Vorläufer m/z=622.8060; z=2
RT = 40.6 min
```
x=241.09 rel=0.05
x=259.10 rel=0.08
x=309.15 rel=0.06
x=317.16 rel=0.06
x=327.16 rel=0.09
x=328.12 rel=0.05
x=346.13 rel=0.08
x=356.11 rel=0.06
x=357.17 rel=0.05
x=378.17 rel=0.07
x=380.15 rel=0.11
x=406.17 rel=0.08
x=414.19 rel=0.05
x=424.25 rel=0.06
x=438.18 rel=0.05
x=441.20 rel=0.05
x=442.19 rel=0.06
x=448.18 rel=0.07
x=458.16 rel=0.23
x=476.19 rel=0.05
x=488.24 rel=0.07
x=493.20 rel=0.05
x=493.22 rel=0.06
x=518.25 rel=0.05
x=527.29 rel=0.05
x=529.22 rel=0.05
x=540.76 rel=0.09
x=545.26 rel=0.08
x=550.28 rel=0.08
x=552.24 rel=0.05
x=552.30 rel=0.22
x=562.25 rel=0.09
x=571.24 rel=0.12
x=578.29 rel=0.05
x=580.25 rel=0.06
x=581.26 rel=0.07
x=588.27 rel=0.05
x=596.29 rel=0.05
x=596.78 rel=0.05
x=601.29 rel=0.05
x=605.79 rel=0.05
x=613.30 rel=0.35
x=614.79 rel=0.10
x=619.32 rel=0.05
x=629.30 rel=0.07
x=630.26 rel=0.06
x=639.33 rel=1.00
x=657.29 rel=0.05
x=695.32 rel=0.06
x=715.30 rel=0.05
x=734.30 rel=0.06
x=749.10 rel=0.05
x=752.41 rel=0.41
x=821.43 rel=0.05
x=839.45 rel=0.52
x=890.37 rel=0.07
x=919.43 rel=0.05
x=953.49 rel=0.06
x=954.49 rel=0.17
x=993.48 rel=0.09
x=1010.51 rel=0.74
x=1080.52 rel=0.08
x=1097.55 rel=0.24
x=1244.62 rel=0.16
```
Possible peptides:
#1 FSGNSISEYIK (0.99)
Intensity explained: 52% | Bond coverage: 7 of 10 | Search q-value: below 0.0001 | Observed mass: 1243.597 Da
Annotated peaks: 346.13 is int(SGNS) | 378.17 is a4 | 406.17 is b4 | 493.20 is b5 | 493.22 is int(ISEY) | 540.76 is y10-NH3++ | 552.30 is y4 | 588.27 is b6-H2O | 639.33 is y5 | 752.41 is y6 | 821.43 is y7-H2O | 839.45 is y7 | 953.49 is y8 | 993.48 is y9-NH3 | 1010.51 is y9 | 1080.52 is y10-NH3 | 1097.55 is y10

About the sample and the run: Cleaved with trypsin.